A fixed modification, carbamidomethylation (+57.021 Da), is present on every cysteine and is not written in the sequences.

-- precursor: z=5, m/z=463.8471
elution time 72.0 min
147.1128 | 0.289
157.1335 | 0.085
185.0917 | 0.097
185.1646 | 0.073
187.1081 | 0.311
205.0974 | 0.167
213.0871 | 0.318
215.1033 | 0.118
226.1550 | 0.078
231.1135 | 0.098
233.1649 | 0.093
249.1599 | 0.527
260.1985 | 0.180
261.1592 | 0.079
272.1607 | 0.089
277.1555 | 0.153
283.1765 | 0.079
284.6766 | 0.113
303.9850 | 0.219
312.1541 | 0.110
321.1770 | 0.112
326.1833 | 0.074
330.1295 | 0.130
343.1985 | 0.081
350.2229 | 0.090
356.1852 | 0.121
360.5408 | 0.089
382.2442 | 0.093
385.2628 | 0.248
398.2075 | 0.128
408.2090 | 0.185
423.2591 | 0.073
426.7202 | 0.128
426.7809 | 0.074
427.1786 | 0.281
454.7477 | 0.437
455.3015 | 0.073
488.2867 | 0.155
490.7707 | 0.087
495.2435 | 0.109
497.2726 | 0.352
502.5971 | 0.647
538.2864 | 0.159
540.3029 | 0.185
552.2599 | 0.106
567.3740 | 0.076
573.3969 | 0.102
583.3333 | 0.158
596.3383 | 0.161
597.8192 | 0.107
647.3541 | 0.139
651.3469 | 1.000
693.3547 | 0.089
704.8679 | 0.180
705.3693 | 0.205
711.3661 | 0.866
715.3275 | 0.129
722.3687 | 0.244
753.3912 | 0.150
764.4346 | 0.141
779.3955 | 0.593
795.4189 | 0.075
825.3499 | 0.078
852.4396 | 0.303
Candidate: GPKVDVDVPDVDVKGPDWHLK
How sure: 0.99
Modifications: none; Precursor mass error: +1.5 ppm; Share of listed intensity explained: 43%; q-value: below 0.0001; Taxon: Bos taurus; Precursor neutral mass: 2314.199 Da; Order taken from the database: G1-K3, P16-D17, W18-H19
Peak labels: 147.1128 = y1 | 260.1985 = y2 | 583.3333 = y4 | 795.4189 = y6 | 398.2075 = y6(2+) | 852.4396 = y7 | 426.7202 = y7(2+) | 490.7707 = y8(2+) | 540.3029 = y9(2+) | 360.5408 = y9(3+) | 597.8192 = y10(2+) | 647.3541 = y11(2+) | 704.8679 = y12(2+) | 753.3912 = y13(2+) | 502.5971 = y13(3+) | 283.1765 = b3 | 382.2442 = b4 | 497.2726 = b5 | 596.3383 = b6 | 711.3661 = b7 | 356.1852 = b7(2+) | 693.3547 = b7-18 | 312.1541 = int. DVP | 330.1295 = int. DVD | 343.1985 = int. KVD | 552.2599 = int. DWHL | 705.3693 = y12(2+)+i

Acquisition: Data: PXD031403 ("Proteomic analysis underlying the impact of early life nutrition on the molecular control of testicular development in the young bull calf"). The sample derives from Bos taurus. Sample details: material: testes parenchyma. Cleaved with trypsin. Fragmentation was carried out by HCD, with Q Exactive as the instrument.